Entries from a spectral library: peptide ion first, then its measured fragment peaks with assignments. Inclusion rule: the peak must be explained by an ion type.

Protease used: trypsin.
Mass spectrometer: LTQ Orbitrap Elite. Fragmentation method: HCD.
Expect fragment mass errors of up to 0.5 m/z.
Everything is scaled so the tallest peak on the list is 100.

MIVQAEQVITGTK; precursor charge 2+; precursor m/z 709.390
129.1 47 y1-H2O
147.1 24 y1
217.2 100 a2
245.1 81 b2
305.3 19 y3
406.2 33 y4
618.3 22 y6
700.3 20 parent-H2O^2+
875.4 20 y8
946.6 56 y9
947.6 24 y9 isotope
1074.6 34 y10
1173.7 31 y11
Chance of being right: 99%